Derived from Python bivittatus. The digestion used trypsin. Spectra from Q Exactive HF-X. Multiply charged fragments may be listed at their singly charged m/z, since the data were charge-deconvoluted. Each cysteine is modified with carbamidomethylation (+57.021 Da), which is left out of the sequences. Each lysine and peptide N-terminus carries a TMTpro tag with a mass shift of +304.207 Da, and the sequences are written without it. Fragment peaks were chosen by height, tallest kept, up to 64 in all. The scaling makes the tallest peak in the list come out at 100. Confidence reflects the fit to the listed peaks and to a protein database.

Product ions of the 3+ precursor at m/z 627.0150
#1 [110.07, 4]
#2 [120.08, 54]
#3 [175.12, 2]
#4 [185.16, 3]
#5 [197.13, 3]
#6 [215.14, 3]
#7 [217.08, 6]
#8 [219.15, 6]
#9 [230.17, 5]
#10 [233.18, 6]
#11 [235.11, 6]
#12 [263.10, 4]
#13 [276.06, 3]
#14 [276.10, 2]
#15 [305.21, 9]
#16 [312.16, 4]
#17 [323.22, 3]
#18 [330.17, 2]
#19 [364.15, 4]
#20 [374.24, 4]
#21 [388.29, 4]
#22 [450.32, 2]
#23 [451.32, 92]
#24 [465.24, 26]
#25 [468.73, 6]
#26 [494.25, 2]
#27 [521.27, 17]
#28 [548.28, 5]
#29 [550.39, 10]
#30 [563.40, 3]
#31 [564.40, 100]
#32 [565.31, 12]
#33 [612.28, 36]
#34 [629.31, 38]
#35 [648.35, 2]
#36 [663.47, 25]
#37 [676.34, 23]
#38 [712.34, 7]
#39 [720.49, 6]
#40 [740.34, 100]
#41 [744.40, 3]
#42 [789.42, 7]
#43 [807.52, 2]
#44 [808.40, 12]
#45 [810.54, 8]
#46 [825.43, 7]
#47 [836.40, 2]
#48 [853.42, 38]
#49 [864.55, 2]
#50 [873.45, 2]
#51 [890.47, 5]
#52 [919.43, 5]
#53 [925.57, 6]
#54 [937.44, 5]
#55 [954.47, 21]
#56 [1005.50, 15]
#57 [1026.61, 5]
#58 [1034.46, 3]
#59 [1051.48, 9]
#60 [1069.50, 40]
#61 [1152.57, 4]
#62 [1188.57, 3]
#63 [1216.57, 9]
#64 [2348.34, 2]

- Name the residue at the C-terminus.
  K (lysine).

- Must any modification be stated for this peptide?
  Yes, as follows: oxidation on M2.

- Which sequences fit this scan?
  {"CM[Oxidation]QLTDFVLK": 0.99}

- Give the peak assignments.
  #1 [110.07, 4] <?>
#2 [120.08, 54] <imm. F>
#3 [175.12, 2] <?>
#4 [185.16, 3] <?>
#5 [197.13, 3] <internal LT-H2O>
#6 [215.14, 3] <internal LT>
#7 [217.08, 6] <internal TD>
#8 [219.15, 6] <?>
#9 [230.17, 5] <?>
#10 [233.18, 6] <?>
#11 [235.11, 6] <internal DF-CO>
#12 [263.10, 4] <internal DF>
#13 [276.06, 3] <?>
#14 [276.10, 2] <internal M[Oxidation]Q>
#15 [305.21, 9] <cleaved tag>
#16 [312.16, 4] <internal LTD-H2O>
#17 [323.22, 3] <?>
#18 [330.17, 2] <internal LTD>
#19 [364.15, 4] <internal TDF>
#20 [374.24, 4] <?>
#21 [388.29, 4] <?>
#22 [450.32, 2] <?>
#23 [451.32, 92] <y1>
#24 [465.24, 26] <b1>
#25 [468.73, 6] <?>
#26 [494.25, 2] <?>
#27 [521.27, 17] <?>
#28 [548.28, 5] <b2-CH4SO>
#29 [550.39, 10] <?>
#30 [563.40, 3] <?>
#31 [564.40, 100] <y2>
#32 [565.31, 12] <?>
#33 [612.28, 36] <b2>
#34 [629.31, 38] <?>
#35 [648.35, 2] <?>
#36 [663.47, 25] <y3>
#37 [676.34, 23] <b3-CH4SO>
#38 [712.34, 7] <a3>
#39 [720.49, 6] <?>
#40 [740.34, 100] <b3>
#41 [744.40, 3] <?>
#42 [789.42, 7] <b4-CH4SO>
#43 [807.52, 2] <?>
#44 [808.40, 12] <?>
#45 [810.54, 8] <y4>
#46 [825.43, 7] <a4>
#47 [836.40, 2] <b4-NH3>
#48 [853.42, 38] <b4>
#49 [864.55, 2] <?>
#50 [873.45, 2] <?>
#51 [890.47, 5] <b5-CH4SO>
#52 [919.43, 5] <?>
#53 [925.57, 6] <y5>
#54 [937.44, 5] <b5-NH3>
#55 [954.47, 21] <b5>
#56 [1005.50, 15] <b6-CH4SO>
#57 [1026.61, 5] <y6>
#58 [1034.46, 3] <?>
#59 [1051.48, 9] <b6-H2O>
#60 [1069.50, 40] <b6>
#61 [1152.57, 4] <b7-CH4SO>
#62 [1188.57, 3] <a7>
#63 [1216.57, 9] <b7>
#64 [2348.34, 2] <?>

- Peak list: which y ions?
  y1, y2, y3, y4, y5 and y6.

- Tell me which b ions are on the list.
  b1, b2, b3, b4, b5, b6 and b7.